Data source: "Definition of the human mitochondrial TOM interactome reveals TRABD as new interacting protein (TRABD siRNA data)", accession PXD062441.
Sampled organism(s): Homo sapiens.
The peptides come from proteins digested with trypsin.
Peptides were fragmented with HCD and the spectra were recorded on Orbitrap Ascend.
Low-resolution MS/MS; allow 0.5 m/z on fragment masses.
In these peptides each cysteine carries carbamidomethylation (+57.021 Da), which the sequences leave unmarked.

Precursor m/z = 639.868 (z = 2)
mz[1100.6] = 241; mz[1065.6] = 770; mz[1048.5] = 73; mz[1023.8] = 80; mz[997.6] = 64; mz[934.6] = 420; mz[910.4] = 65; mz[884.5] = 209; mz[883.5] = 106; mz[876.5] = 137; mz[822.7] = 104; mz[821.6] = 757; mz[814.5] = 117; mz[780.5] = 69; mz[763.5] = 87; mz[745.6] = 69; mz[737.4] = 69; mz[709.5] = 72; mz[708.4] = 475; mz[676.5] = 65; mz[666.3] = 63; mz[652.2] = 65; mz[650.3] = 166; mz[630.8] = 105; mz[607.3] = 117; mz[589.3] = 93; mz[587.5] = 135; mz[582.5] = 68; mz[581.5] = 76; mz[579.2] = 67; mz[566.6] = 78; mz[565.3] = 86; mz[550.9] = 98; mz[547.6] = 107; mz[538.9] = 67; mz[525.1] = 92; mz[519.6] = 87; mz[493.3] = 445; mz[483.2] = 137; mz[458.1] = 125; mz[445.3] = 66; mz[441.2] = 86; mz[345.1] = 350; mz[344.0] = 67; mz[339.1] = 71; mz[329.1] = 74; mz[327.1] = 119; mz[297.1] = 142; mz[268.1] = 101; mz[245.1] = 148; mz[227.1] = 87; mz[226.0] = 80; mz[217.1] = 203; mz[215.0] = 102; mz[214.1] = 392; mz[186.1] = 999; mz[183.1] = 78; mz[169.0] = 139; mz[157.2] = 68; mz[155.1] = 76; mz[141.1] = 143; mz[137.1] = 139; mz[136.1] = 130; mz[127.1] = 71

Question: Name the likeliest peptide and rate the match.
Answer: NVMILTNPVAAK(+8.01) - very high, 99%

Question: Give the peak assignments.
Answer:
186.1,a2+
1065.6,y10+
821.6,y8+
708.4,y7+
493.3,y5+
934.6,y9+
214.1,b2+
345.1,b3+
297.1,y3+
137.1,y1-H2O+
458.1,b4+
327.1,b3-H2O+
607.3,y6+
883.5,b8+
630.8,p-H2O++
822.7,y8+ isotope
441.2,b4-NH3+
155.1,y1+
1048.5,y10-NH3+
709.5,y7+ isotope